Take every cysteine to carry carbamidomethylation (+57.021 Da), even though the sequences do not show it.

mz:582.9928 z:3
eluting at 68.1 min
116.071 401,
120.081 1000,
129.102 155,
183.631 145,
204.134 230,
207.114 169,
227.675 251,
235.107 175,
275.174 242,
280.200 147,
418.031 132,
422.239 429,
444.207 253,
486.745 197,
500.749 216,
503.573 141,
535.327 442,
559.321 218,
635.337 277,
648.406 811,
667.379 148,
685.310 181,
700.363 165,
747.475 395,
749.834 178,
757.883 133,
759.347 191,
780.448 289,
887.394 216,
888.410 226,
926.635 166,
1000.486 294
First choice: FK[Carbamyl]SHTDQLVLIFAGK
How sure: 0.85
Alternative assignments: something unlisted 0.15
PTMs: carbamylation on K2
Precursor mass error: +5.8 ppm
Matched intensity: 57%
Bond coverage: 8 of 14
From protein: Ubiquilin-1 (UBQLN1, Q9UMX0)
Residues: 69-83
Species: Homo sapiens
Order taken from the database: F1-D6, G14-K15
Annotated peaks: 120.081 = immonium F, 129.102 = y1-H2O, 204.134 = y2, 275.174 = y3, 422.239 = y4, 444.207 = b7++, 500.749 = b8++, 535.327 = y5, 648.406 = y6, 747.475 = y7, 759.347 = b6, 887.394 = b7, 1000.486 = b8

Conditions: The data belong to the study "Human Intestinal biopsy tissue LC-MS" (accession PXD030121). The sample was sourced from Homo sapiens. Sample details: material: colon biopsy tissue; clinical group: severe ulcerative colitis; treatment: none (no infliximab history). Protein cleavage by trypsin. Instrument = Orbitrap Exploris 480; fragmentation = HCD.